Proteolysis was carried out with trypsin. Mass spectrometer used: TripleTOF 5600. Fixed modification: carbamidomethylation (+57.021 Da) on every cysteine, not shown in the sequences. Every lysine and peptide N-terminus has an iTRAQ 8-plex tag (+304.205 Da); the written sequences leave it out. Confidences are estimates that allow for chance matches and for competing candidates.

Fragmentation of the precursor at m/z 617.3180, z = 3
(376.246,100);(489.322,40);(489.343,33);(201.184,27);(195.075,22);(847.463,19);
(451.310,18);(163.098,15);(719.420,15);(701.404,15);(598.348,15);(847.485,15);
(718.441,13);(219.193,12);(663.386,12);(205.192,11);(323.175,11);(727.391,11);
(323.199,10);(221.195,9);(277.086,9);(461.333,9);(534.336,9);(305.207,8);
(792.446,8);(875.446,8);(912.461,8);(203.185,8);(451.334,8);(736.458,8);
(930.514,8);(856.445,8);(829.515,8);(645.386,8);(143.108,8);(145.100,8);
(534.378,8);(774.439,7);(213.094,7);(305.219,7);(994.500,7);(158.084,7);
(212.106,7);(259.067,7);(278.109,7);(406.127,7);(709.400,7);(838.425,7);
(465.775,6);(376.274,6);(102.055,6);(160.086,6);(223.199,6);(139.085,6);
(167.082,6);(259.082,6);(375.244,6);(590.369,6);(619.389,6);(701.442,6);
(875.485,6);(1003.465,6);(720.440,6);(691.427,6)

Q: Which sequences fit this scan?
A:
* ALETQM(ox)EEM(ox)K (99%)

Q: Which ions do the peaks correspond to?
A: 102.055 is Imm-E, 376.246 is b_1, 406.127 is internal-M(ox)EE, 451.310 is y_1, 461.333 is a_2, 489.343 is b_2, 590.369 is a_3, 598.348 is y_2, 691.427 is a_4, 701.404 is b_4-H2O, 719.420 is b_4, 727.391 is y_3, 838.425 is y_4-H2O, 847.485 is b_5, 856.445 is y_4, 930.514 is b_6-CH4SO, 994.500 is b_6, 1003.465 is y_5

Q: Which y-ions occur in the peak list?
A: y1, y2, y3, y4 and y5.